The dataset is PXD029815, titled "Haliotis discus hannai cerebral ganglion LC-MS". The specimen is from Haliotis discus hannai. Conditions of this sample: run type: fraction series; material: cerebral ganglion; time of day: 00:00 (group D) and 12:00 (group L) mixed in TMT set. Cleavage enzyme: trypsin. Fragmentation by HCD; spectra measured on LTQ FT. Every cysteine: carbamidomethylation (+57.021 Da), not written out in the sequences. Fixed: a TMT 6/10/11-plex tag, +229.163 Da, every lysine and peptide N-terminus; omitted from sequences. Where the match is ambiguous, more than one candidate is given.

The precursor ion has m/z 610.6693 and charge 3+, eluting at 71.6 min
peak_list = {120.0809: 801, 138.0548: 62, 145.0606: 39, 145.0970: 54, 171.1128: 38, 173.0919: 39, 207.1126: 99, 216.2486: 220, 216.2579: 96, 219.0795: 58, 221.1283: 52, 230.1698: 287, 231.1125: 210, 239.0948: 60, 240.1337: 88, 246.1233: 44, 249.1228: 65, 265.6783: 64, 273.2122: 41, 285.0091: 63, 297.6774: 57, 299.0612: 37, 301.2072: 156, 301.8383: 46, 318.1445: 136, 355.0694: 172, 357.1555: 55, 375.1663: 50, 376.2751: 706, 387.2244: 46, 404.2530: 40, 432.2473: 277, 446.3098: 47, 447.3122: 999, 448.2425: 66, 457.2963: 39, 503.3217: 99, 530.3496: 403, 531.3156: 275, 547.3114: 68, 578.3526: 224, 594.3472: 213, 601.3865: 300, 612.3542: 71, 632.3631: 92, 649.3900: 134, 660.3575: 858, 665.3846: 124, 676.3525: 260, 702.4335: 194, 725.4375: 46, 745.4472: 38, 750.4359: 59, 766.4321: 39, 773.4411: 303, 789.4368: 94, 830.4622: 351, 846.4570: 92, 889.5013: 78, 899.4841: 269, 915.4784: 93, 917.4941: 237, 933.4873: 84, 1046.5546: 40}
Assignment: AMVELGSFTAM[+15.9949]AK (very high)
Modifications: oxidation on M11 | Calculated mass: 1828.9833 Da | Explained intensity: 75% | Bonds covered: 12 of 12 | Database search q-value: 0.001
Assigned peaks:
y2	447.3122
b4	660.3575
Imm-F	120.0809
y1	376.2751
y3-CH4SO	530.3496
b6	830.4622
b5	773.4411
y4-CH4SO	601.3865
whole tag	230.1698
b2	432.2473
b3	531.3156
b7-H2O	899.4841
b7	917.4941
y3	594.3472
internal FT-H2O	231.1125
y5-CH4SO	702.4335
b1	301.2072
y4	665.3846
a3	503.3217
a4	632.3631
a7	889.5013
internal FT	249.1228
y3-CH4SO++	265.6783
internal AM[+15.9949]	219.0795
y3++	297.6774
internal TA-CO	145.0970
internal FT-CO	221.1283
a1	273.2122
b8-H2O	1046.5546
a2	404.2530
internal GS	145.0606
y5	766.4321
internal TA	173.0919
a5	745.4472
internal LG	171.1128